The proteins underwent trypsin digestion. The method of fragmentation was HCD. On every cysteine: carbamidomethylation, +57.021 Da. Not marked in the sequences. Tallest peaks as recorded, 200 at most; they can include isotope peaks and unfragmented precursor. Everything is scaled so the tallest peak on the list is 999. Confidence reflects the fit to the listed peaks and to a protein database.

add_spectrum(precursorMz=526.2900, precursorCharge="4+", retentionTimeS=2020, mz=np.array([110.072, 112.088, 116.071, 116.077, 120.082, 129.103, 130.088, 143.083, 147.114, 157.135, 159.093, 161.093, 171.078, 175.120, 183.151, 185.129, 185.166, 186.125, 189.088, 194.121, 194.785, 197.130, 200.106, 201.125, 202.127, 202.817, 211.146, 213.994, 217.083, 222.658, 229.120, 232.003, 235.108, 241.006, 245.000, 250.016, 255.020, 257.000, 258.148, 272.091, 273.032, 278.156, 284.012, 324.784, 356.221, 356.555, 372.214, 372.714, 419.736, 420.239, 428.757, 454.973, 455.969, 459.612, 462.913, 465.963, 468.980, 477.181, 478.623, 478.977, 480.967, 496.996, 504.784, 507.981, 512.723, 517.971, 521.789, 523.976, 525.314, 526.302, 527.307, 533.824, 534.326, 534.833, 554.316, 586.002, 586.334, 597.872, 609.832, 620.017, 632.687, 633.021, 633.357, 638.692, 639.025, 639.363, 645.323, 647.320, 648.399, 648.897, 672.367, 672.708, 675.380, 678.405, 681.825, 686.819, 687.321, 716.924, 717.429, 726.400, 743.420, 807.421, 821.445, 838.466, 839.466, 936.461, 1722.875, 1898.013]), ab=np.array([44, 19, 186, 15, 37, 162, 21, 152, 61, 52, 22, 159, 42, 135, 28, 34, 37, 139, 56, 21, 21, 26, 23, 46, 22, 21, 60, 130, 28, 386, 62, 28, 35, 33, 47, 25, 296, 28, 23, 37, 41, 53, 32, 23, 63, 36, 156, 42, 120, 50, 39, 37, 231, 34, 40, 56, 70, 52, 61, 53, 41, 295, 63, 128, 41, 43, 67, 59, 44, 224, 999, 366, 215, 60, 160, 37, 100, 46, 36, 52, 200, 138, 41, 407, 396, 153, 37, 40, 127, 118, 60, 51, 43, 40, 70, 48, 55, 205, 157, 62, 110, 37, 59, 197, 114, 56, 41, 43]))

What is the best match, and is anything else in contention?
STGTWHHTKPLLPSDLRR (confidence 99%)

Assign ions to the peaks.
110.072 [Imm-H] | 112.088 [Imm-R-NH3] | 159.093 [Imm-W] | 161.093 [a2+] | 171.078 [b2-H2O+] | 175.120 [y1+] | 189.088 [b2+] | 222.658 [y3++] | 356.221 [y9+++] | 356.555 [y9+++ isotope] | 372.214 [y6++] | 372.714 [y6++ isotope] | 428.757 [y7++] | 521.789 [precursor-H2O++++] | 523.976 [y13+++] | 533.824 [y9++] | 534.326 [y9++ isotope] | 586.002 [y14+++] | 597.872 [y10++] | 638.692 [y16+++] | 639.025 [y16+++ isotope] | 639.363 [y16+++ 2nd isotope] | 648.399 [y11++] | 648.897 [y11++ isotope] | 672.367 [y17+++] | 716.924 [y12++] | 717.429 [y12++ isotope] | 726.400 [y6-NH3+] | 743.420 [y6+]

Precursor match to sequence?
Referenced to the computed m/z of 526.2868, the error is +6.1 ppm.

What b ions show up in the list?
b2.

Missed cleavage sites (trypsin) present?
1, after R17.

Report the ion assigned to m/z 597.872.
m/z: 597.872 | Ion: y10++ | Description: the last 10 residues (KPLLPSDLRR), charge 2+